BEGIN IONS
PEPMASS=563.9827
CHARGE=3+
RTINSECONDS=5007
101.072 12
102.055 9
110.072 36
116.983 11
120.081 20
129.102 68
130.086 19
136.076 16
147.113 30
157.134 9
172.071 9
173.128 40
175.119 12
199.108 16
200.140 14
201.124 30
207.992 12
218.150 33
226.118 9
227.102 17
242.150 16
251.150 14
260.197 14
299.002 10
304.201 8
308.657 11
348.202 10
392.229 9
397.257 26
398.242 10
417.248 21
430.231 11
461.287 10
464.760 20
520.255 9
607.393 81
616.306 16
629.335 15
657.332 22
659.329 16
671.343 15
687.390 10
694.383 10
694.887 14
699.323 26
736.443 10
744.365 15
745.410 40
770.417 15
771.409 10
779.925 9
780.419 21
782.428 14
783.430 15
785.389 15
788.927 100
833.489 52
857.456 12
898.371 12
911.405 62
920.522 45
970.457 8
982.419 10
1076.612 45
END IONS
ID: ISGNNKGVSPEPIHLK (0.99)
PTMs: none; Calculated monoisotopic mass: 1688.9210 Da; Explained intensity: 61%; Bonds covered: 11 of 15; From protein: Dynamin-1-like protein (DNM1L, O00429); Organism: Homo sapiens
Explained peaks:
y15²⁺	788.927
y5	607.393
y1-H2O	129.102
y7	833.489
y10	1076.612
y8	920.522
y14²⁺	745.410
a2	173.128
imm(H)	110.072
b2	201.124
y1	147.113
y3	397.257
y15-NH3²⁺	780.419
y7²⁺	417.248
y1-NH3	130.086
PE internal	227.102
PE-CO internal	199.108
b8	770.417
b7	671.343
y2	260.197
IH internal	251.150
b9	857.456
PIH internal	348.202
y6	736.443
PIHL internal	461.287
y15-H2O²⁺	779.925
GN internal	172.071
imm(E)	102.055
y5²⁺	304.201

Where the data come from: Species sampled: Homo sapiens. The sample: strain: HCC1937; material: cells; extract: HLA class I bound peptides (immunoprecipitation); method: Q Exactive. The technique used to fragment the peptides was HCD.